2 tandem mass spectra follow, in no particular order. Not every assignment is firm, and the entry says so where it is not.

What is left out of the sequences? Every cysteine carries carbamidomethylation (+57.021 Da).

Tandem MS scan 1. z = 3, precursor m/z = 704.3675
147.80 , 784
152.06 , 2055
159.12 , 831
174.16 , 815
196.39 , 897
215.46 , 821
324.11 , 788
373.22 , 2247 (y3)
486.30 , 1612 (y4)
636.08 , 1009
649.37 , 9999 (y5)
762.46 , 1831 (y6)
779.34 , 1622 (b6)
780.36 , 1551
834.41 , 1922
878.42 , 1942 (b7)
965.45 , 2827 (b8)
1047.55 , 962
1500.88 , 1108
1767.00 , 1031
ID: RDYLCAVSPDGLIYLPTR with an M+2 precursor
Conf.: 90%
Order not shown by the fragments: R1-A6, P9-L12, P16-R18

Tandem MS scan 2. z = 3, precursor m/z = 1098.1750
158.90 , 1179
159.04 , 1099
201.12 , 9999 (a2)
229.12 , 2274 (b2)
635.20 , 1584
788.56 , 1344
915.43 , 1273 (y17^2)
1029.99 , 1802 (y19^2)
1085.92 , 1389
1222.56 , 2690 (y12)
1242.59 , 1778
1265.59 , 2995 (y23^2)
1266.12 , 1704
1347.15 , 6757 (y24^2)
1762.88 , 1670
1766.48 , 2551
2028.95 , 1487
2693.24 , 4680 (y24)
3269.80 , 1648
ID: DIENQYETQITQIEHEVSSSGQEVQS[Formyl]SAK
Conf.: 5%
Other contenders: DIENQYETQITQIEHEVSSS[Formyl]GQEVQSSAK, 5%; DIENQYETQITQIEHEVSSSGQEVQSS[Formyl]AK, 5%; DIENQYETQITQIEHEVS[Formyl]SSGQEVQSSAK, 5%
Localization is not certain.

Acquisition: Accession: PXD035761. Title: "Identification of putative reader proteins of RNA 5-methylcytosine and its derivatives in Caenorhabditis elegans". The sample material stems from Caenorhabditis elegans. RNA pulldown study to find proteins that read 5-methylcytosine (m5C) and its oxidised derivatives (hm5C, hm5Cm, f5C) in C. elegans. Biotinylated RNA baits carrying modified cytosines in single-strand, double-strand and loop contexts were incubated with whole-worm lysates from gravid adults, with beads-only and unmodified-C baits as controls, in biological triplicate. Proteolysis was carried out with trypsin. The measurements were made on Q Exactive. These are deconvoluted peaks, so an ion of higher charge, the precursor included, can appear at its 1+ m/z.